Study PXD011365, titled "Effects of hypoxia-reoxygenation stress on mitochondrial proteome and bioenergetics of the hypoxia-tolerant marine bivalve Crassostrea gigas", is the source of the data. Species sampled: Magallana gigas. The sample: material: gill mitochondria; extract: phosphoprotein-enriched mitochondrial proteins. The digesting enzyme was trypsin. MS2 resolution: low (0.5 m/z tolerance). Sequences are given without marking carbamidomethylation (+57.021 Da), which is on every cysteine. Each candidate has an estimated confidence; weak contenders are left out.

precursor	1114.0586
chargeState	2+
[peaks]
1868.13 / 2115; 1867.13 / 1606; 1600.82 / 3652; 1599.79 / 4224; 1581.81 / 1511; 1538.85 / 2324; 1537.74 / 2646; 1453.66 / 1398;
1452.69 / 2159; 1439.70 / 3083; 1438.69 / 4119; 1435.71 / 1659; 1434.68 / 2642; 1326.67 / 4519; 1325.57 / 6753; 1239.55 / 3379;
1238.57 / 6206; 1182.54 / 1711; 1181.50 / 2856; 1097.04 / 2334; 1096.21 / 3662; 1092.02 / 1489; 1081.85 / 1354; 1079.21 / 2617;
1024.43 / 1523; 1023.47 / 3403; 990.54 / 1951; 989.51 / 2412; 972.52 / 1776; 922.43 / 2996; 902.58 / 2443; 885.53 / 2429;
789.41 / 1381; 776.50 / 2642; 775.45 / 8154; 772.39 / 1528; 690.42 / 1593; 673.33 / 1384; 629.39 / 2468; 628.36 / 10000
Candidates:
#1 DLYANIVLSGGTTM(+15.99)FPGIADR [0.99]
Mods: oxidation on M14 | Molecular formula: C98H155N25O32S | Calculated monoisotopic mass: 2226.0991 Da | Precursor error: +1.6 ppm | Cleavages seen: 9 of 20 | Precursor neutral mass: 2226.103 Da
Ion assignments:
  628.36 y6
  775.45 y7
  922.43 y8
  1023.47 y9
  1181.50 y11
  1238.57 y12
  1325.57 y13
  1438.69 y14
  1537.74 y15
  690.42 b6
  789.41 b7
  902.58 b8
  989.51 b9
  1452.69 b14
  1599.79 b15
  673.33 b6-17
  772.39 b7-17
  885.53 b8-17
  972.52 b9-17
  1434.68 b14-18
  1581.81 b15-18
  629.39 y6+i
  776.50 y7+i
  1024.43 y9+i
  1182.54 y11+i
  1239.55 y12+i
  1326.67 y13+i
  1439.70 y14+i
  1453.66 b14+i
  1538.85 y15+i
  1600.82 b15+i